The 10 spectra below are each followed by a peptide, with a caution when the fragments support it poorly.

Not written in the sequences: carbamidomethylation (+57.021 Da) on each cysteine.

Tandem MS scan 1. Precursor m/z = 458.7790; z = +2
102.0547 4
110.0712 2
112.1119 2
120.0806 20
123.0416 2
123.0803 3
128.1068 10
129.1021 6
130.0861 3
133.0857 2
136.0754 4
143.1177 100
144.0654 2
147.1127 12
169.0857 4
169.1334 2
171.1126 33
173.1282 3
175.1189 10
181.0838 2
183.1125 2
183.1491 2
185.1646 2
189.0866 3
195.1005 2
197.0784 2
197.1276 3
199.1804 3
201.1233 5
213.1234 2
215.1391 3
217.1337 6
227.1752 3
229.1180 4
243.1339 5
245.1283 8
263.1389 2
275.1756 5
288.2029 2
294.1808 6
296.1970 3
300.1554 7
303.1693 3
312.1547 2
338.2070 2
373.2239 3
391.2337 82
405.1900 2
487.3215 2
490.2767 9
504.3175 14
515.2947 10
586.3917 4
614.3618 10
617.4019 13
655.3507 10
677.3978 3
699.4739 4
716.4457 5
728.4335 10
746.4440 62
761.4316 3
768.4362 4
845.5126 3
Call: AVELLPFK
Confidence: fairly confident, 90%
Ions assigned: 143.1177 [a2], 391.2337 [y3], 746.4440 [y6], 171.1126 [b2], 120.0806 [F immonium], 504.3175 [y4], 617.4019 [y5], 147.1127 [y1], 728.4335 [y6-H2O], 245.1283 [int PF], 300.1554 [b3], 129.1021 [y1-H2O], 217.1337 [int PF-CO], 294.1808 [y2], 201.1233 [int VE-CO], 243.1339 [int EL], 102.0547 [E immonium], 229.1180 [int VE], 199.1804 [int LL-CO], 227.1752 [int LL], 215.1391 [int EL-CO], 845.5126 [y7], 373.2239 [y3-H2O], 130.0861 [y1-NH3]

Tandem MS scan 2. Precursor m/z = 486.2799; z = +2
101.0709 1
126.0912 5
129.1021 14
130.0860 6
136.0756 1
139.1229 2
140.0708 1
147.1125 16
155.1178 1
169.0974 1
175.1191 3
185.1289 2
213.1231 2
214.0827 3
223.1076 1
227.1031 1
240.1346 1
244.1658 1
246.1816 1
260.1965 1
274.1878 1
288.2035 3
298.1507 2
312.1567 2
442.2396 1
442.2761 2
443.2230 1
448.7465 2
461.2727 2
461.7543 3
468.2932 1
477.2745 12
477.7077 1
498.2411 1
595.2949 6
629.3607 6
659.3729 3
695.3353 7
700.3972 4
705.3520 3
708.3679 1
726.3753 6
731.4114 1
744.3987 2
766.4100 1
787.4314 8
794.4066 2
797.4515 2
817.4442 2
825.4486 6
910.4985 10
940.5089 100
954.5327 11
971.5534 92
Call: [Delta:H(2)C(2)]-KSAPTTGGVK
Confidence: tentative, 40%
Ions assigned: 971.5534 [parent], 147.1125 [y1], 129.1021 [y1-H2O], 477.2745 [parent-H2O^2], 130.0860 [y1-NH3], 726.3753 [b8], 825.4486 [b9], 659.3729 [y7], 797.4515 [a9], 461.2727 [y5], 817.4442 [y9], 246.1816 [y2], 708.3679 [b8-H2O], 155.1178 [b1]

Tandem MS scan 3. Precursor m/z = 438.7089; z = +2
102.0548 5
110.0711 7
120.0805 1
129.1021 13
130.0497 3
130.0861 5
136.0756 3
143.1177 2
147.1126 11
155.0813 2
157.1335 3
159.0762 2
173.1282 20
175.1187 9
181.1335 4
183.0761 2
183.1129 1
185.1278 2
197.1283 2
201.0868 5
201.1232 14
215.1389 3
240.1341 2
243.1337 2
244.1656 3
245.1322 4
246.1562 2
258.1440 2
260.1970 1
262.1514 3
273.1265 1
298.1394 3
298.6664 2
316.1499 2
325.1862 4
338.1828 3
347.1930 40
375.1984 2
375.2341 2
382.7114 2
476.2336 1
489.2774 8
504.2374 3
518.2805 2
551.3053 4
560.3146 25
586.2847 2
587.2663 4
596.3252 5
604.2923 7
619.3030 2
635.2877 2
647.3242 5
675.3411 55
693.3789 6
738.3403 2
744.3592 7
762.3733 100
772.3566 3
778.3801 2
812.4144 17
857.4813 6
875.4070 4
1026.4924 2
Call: [Delta:H(2)C(2)]-M[Oxidation]VQEAEK
Confidence: fairly confident, 90%
Ions assigned: 347.1930 [y3], 129.1021 [y1-H2O], 147.1126 [y1], 604.2923 [y5], 130.0861 [y1-NH3], 102.0548 [E immonium], 245.1322 [a2], 587.2663 [y5-NH3], 258.1440 [y2-H2O], 586.2847 [y5-H2O], 476.2336 [y4], 273.1265 [b2]

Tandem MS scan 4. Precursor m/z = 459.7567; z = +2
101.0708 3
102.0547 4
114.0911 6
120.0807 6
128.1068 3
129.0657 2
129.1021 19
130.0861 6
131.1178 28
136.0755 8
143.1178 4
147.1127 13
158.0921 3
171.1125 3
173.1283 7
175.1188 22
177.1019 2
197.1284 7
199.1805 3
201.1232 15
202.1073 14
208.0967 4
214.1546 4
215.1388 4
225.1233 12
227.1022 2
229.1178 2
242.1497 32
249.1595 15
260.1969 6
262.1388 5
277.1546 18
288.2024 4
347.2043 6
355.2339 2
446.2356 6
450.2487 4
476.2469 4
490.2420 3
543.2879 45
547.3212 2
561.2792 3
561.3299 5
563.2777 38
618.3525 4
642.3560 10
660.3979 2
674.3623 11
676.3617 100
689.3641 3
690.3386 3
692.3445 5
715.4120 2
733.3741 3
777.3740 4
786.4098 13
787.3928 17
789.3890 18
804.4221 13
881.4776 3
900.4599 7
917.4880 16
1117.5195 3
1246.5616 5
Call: LQLSETAR as its M+1 isotope
Confidence: confident, 99%
Ions assigned: 676.3617 [y6], 563.2777 [y5], 242.1497 [b2], 175.1188 [y1], 787.3928 [y7-NH3], 201.1232 [int LS], 804.4221 [y7], 786.4098 [y7-H2O], 225.1233 [b2-NH3], 173.1283 [int LS-CO], 347.2043 [y3], 102.0547 [E immonium], 476.2469 [y4], 450.2487 [parent-H2O^2], 214.1546 [a2], 101.0708 [Q immonium], 158.0921 [y1-NH3], 355.2339 [b3]

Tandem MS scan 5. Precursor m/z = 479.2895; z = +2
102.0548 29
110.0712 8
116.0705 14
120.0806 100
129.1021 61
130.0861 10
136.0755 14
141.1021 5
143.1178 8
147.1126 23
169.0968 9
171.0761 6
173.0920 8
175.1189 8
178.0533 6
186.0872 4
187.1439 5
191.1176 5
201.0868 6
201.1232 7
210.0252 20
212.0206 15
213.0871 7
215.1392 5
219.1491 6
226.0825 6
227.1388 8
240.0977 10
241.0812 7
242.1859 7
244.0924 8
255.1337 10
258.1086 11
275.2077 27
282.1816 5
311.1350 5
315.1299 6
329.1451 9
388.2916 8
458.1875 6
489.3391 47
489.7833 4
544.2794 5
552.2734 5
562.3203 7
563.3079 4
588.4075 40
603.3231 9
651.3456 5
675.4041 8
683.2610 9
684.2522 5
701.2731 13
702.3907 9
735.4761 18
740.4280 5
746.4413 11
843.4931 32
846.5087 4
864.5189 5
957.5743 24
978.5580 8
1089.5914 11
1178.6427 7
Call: IPAIIGSSAK as its M+1 isotope
Confidence: leaning, 75%
Lower-ranked matches: DAAQLALKK (doubtful, 10%)
Ions assigned (first sequence): 129.1021 [y1-H2O], 843.4931 [y9], 147.1126 [y1], 746.4413 [y8], 130.0861 [y1-NH3], 675.4041 [y7], 562.3203 [y6], 201.1232 [y2-NH3], 282.1816 [b3]

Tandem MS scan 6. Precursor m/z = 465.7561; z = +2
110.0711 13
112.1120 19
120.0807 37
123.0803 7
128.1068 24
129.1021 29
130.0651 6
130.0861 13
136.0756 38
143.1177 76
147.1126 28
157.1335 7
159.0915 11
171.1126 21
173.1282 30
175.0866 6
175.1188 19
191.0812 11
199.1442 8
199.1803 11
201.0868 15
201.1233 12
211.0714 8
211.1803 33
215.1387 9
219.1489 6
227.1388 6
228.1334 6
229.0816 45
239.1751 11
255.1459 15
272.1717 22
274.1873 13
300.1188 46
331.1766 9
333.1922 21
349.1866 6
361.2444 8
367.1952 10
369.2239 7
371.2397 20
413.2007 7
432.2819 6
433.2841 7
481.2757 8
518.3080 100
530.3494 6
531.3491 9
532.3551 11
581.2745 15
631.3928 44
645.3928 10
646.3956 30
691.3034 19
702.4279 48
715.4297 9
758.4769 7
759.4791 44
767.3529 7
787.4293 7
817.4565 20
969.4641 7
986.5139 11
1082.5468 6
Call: [Acetyl]-ADALFVPR
Confidence: fairly confident, 85%
Ions assigned: 518.3080 [y4], 702.4279 [y6], 300.1188 [b3], 229.0816 [b2], 631.3928 [y5], 120.0807 [F immonium], 272.1717 [y2], 817.4565 [y7], 371.2397 [y3], 175.1188 [y1], 255.1459 [y2-NH3], 201.0868 [a2], 211.0714 [b2-H2O], 413.2007 [b4]

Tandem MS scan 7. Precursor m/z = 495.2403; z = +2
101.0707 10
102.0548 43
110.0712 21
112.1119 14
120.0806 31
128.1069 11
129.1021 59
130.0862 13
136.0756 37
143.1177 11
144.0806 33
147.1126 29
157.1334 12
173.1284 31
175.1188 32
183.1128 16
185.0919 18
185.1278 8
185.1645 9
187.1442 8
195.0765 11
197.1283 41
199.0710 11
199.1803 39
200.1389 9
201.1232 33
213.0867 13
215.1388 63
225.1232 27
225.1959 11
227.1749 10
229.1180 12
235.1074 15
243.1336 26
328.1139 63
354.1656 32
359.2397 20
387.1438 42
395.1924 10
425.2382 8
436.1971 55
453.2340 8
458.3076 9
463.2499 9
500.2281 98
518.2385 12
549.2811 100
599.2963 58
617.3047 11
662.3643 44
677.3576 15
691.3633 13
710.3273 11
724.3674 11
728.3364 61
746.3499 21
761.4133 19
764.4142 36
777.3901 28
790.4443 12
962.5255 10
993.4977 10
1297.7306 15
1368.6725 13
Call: [Delta:H(2)C(2)]-EGDILTCR
Confidence: fairly confident, 85%
Ions assigned: 549.2811 [y4], 328.1139 [b3], 436.1971 [y3], 662.3643 [y5], 102.0548 [E immonium], 175.1188 [y1], 777.3901 [y6], 185.0919 [a2], 213.0867 [b2], 195.0765 [b2-H2O]

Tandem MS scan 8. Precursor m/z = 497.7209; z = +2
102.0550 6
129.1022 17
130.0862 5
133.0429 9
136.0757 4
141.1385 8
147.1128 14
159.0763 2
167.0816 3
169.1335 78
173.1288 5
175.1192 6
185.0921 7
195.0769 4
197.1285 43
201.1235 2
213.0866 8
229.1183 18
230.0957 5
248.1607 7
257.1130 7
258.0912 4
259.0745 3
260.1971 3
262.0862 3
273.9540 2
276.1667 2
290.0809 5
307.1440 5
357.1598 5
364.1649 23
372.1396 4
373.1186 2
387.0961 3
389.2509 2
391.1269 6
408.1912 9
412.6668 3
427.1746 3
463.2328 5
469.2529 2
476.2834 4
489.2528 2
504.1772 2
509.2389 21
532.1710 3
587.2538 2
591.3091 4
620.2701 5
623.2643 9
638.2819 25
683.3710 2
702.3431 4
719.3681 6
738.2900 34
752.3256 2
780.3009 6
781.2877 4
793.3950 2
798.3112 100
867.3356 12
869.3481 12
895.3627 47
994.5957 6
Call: [Delta:H(2)C(2)]-VACETCTK
Confidence: tentative, 60%
Ions assigned: 798.3112 [y6], 169.1335 [a2], 197.1285 [b2], 638.2819 [y5], 509.2389 [y4], 129.1022 [y1-H2O], 147.1128 [y1], 869.3481 [y7], 133.0429 [C(cam) immonium], 408.1912 [y3], 248.1607 [y2], 391.1269 [int CET], 780.3009 [y6-H2O], 102.0550 [E immonium], 620.2701 [y5-H2O], 357.1598 [b3], 290.0809 [int CE], 130.0862 [y1-NH3], 781.2877 [y6-NH3], 262.0862 [int TC], 373.1186 [int CET-H2O], 587.2538 [b5]

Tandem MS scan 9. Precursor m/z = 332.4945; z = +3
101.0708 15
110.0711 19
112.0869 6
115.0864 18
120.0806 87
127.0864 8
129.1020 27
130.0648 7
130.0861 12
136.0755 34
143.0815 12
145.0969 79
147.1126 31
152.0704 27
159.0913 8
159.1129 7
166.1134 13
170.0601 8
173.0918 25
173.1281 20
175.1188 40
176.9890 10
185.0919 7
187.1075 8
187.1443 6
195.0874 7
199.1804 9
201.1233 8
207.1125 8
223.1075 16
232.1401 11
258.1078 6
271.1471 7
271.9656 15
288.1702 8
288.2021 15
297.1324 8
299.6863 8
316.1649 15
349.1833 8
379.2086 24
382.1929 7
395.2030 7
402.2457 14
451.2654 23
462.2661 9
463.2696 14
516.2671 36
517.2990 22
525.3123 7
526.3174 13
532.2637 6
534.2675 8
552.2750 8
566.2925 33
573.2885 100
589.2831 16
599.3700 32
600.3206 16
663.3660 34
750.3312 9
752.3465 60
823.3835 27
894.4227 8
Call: TAAYGH[Oxidation]FGR
Confidence: leaning, 65%
Ions assigned: 120.0806 [F immonium], 145.0969 [a2], 752.3465 [y6], 175.1188 [y1], 136.0755 [Y immonium], 823.3835 [y7], 173.0918 [b2], 379.2086 [y3], 110.0711 [H immonium], 589.2831 [y5], 232.1401 [y2], 894.4227 [y8], 532.2637 [y4], 112.0869 [R-NH3 immonium]

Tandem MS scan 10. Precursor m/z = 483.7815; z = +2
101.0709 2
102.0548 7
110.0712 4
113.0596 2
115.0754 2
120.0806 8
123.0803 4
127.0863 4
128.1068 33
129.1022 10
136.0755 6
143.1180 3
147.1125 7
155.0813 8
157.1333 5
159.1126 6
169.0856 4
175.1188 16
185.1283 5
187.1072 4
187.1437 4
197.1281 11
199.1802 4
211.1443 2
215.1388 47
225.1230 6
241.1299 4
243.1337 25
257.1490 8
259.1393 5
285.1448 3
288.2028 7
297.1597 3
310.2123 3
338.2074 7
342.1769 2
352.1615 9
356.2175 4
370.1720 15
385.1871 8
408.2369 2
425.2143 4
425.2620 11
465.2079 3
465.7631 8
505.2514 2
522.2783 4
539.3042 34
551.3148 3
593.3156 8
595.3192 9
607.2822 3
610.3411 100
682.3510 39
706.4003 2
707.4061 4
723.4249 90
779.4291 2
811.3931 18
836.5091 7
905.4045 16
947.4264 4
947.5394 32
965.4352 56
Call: ELIKGSYR as its M+1 isotope
Confidence: tentative, 60%
Ions assigned: 215.1388 [a2], 243.1337 [b2], 175.1188 [y1], 338.2074 [b3-H2O], 102.0548 [a1], 136.0755 [Y immonium], 225.1230 [b2-H2O], 356.2175 [b3], 425.2143 [y3], 465.2079 [y4-NH3]

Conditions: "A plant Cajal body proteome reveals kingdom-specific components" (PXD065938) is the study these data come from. The sample derives from Nicotiana benthamiana. The proteins underwent trypsin digestion. Multiply charged fragments may be listed at their singly charged m/z, since the data were charge-deconvoluted.